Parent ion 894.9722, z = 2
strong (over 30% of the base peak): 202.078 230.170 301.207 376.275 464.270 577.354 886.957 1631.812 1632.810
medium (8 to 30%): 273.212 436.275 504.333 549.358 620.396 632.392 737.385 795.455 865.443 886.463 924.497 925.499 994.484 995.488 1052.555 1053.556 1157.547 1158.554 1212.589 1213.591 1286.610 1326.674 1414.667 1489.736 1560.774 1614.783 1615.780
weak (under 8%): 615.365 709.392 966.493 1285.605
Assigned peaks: [(230.17, "intact tag"), (273.21, "a1"), (301.21, "b1"), (376.28, "y1"), (436.28, "a2"), (464.27, "b2"), (504.33, "y2"), (549.36, "a3"), (577.35, "b3"), (615.37, "y3-NH3"), (632.39, "y3"), (709.39, "a4"), (737.39, "b4"), (795.46, "y4"), (865.44, "b5"), (886.46, "precursor-NH3++"), (924.50, "y5"), (925.50, "y5 iso1"), (966.49, "a6"), (994.48, "b6"), (995.49, "b6 iso1"), (1052.56, "y6"), (1053.56, "y6 iso1"), (1157.55, "b7"), (1212.59, "y7"), (1285.61, "b8")]
ID: [+229.1629]-AYIC[+57.0215]QEYQQK[+229.1629]
How sure: confident
Competing matches: none in contention
Calculated mass: 1787.9282 Da
Precursor error: +0.9 ppm
Share of listed intensity explained: 63%
Bonds covered: 9 of 9

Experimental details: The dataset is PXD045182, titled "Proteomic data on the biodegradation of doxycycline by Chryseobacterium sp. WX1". Sample from Chryseobacterium sp. P567. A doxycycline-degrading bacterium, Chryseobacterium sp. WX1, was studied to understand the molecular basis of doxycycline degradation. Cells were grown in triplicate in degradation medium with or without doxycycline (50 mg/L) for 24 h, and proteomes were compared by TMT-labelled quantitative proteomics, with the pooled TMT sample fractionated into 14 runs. Experimental condition: strain: WX1; material: cells; time: 24 h; medium: doxycycline degradation medium. The peptides result from digestion with trypsin. Precursors were fragmented using HCD; instrument: Orbitrap Exploris 480.